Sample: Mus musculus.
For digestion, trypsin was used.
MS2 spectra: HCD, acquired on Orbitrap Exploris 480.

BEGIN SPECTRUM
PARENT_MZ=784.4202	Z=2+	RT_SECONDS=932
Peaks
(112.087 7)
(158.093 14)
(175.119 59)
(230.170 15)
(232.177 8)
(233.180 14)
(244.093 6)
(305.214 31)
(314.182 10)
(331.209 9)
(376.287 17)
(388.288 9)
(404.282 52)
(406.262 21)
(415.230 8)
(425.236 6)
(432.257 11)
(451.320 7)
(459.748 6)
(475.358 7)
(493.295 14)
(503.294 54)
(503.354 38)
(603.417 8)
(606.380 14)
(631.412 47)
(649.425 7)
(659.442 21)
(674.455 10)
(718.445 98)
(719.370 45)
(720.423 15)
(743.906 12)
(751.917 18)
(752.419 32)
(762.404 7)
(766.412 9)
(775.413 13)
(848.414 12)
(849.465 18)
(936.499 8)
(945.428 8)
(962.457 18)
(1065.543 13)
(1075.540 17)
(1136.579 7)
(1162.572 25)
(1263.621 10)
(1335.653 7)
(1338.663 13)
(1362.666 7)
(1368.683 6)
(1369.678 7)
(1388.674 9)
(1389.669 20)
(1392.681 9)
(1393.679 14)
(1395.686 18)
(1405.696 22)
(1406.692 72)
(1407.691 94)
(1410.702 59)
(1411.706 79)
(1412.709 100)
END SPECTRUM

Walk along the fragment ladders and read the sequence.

Since the precursor at m/z 784.4202 has charge 2+, its neutral mass is 1566.826 Da.

y series, read from the C-terminus, starting from water plus a proton (19.018):
y1 175.119: +156.101 = R
y ion 331.209: +156.090 = perhaps R, or G + V (order unknown)
y ion 432.257: +101.048 = T
y ion 503.294: +71.037 = A
y ion 719.370: +216.076 = perhaps C + L/I, or D + T, or E + S (order unknown)
y ion 848.414: +129.044 = E
y ion 962.457: +114.043 = N
y ion 1075.540: +113.083 = L/I
y ion 1162.572: +87.032 = S
Last y -> MH+ (whole peptide): 405.26 = T with the terminal +304.21

b ladder, read from the N-terminal end, beginning with a proton (1.007):
b1 406.262: +405.255 = T with the terminal +304.21
b2 493.295: +87.033 = S
b3 606.380: +113.085 = L/I
b4 720.423: +114.043 = N
b5 849.465: +129.042 = E
b6 936.499: +87.034 = S
b7 1065.543: +129.044 = E
b8 1136.579: +71.036 = A

From these steps alone: [+304.2071]-TSLNESEAT(156.090 Da)R. Read L as L or I.

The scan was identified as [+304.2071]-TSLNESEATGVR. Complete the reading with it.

The gap of 156.090 is GV, calculated 156.090.
Whole peptide: calculated 1566.817 Da, measured 1566.826.

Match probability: 99%
Fragment ions:
- 112.087: immonium R-NH3
- 158.093: y1-NH3
- 175.119: y1
- 305.214: intact tag
- 314.182: y3-NH3
- 331.209: y3
- 406.262: b1
- 415.230: y4-NH3
- 432.257: y4
- 493.295: b2
- 503.294: y5
- 606.380: b3
- 719.370: y7
- 720.423: b4
- 775.413: precursor-H2O^2
- 848.414: y8
- 849.465: b5
- 936.499: b6
- 945.428: y9-NH3
- 962.457: y9
- 1065.543: b7
- 1075.540: y10
- 1136.579: b8
- 1162.572: y11